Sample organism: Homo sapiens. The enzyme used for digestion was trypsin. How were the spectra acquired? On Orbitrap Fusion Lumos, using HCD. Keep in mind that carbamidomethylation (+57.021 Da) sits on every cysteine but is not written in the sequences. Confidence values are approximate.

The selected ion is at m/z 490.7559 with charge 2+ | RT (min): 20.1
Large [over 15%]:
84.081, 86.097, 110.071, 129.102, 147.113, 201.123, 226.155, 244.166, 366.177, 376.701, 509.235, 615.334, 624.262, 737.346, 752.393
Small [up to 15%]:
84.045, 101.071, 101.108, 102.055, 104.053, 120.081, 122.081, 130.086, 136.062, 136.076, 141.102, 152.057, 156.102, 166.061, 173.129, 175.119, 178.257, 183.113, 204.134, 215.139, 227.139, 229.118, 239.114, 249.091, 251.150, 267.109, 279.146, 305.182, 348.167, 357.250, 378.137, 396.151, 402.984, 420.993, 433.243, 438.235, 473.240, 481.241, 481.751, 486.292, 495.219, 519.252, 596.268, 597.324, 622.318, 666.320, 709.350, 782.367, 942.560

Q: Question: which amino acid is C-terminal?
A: K, that is, lysine.

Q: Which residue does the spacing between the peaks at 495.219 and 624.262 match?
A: A residue mass of 129.043, that of glutamate (E), matches the observed gap of 129.043.

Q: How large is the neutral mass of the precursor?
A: Applying (m/z − 1.00728) × 2 yields 979.497 Da.

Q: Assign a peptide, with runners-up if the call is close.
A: DIHEELPK, very high, 99%

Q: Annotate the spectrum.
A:
y1 +K	147.113
y2 +P	244.166
y3 +L	357.250
y4 +E	486.292
y5 +E	615.334
y6 +H	752.393
y6^2	376.701
y7^2 +I	433.243
b2 +DI	229.118
b3 +H	366.177
b4 +E	495.219
b5 +E	624.262
b6 +L	737.346
y1-H2O	129.102
y1-NH3	130.086
y2-H2O	226.155
y2-NH3	227.139
y5-H2O	597.324
b3-H2O	348.167
a2	201.123
a5	596.268
a6	709.350
precursor-H2O^2	481.751
internal HE-CO	239.114
internal IH	251.150
internal HE	267.109
internal HEE	396.151
internal IHEE	509.235
imm E-H2O	84.045
imm K-NH3	84.081
imm L/I	86.097
imm K	101.108
imm E	102.055
imm H	110.071

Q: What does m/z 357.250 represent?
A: The signal at m/z 357.250 corresponds to y3, namely the last 3 residues (LPK), charge 1+.

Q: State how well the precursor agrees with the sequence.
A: Error in ppm: -0.2 (calculated m/z 490.7560).

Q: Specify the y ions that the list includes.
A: y1, y2, y3, y4, y5, y6 and y7.